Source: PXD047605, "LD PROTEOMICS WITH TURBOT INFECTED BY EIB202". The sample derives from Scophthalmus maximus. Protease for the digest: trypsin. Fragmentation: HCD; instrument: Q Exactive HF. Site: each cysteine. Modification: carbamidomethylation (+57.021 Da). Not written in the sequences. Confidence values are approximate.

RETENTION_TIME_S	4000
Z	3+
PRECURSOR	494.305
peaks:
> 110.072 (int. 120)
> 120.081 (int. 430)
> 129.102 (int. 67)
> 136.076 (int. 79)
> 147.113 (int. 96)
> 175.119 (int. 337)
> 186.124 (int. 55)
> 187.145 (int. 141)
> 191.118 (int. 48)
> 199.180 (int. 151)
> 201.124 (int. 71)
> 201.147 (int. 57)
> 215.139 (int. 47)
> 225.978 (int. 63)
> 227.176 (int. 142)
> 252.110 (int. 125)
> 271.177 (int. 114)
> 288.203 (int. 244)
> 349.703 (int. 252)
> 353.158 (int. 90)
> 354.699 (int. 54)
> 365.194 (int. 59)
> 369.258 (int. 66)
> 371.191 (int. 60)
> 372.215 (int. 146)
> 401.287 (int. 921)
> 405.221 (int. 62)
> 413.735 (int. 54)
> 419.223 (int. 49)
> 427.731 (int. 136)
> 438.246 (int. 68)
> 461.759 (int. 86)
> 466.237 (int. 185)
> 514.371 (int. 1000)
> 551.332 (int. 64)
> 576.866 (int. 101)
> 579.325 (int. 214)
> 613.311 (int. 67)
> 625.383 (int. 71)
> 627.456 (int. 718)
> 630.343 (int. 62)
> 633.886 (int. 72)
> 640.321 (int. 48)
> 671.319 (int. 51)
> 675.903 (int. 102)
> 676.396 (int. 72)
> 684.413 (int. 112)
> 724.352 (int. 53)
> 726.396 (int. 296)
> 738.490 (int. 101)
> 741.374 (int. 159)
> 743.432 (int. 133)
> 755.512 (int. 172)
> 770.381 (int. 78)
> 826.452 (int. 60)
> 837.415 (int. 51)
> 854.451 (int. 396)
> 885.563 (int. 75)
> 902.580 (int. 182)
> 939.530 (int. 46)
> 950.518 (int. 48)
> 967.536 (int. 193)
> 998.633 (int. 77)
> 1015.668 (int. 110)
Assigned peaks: y1 = 175.119; y2 = 288.203; y3 = 401.287; y3 2+ = 201.147; y4 = 514.371; y5 = 627.456; y6 = 755.512; y7 = 902.580; y8 = 1015.668; y9 2+ = 576.866; y10 2+ = 633.886; y11 2+ = 684.413; b2 = 215.139; b4 = 466.237; b5 = 579.325; b6 = 726.396; b7 = 854.451; b7 2+ = 427.731; b8 = 967.536; y2-NH3 = 271.177; y6-NH3 = 738.490; y7-NH3 = 885.563; y8-NH3 = 998.633; y11-NH3 2+ = 675.903; b6-H2O 2+ = 354.699; b8-NH3 = 950.518; a2 = 187.145; a4 = 438.246; a5 = 551.332; a7 = 826.452; LI-CO internal = 199.180; LI internal = 227.176; NH internal = 252.110; TNH internal = 353.158; NHL internal = 365.194; Imm-H = 110.072; Imm-F = 120.081
Proposed peptides:
1) LTNHLFQLIILR [very strong, 99%]
Modified residues: none
Calculated monoisotopic mass: 1479.8926 Da
Intensity explained: 78%
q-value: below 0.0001
Neutral mass: 1479.893 Da
Order taken from the database: none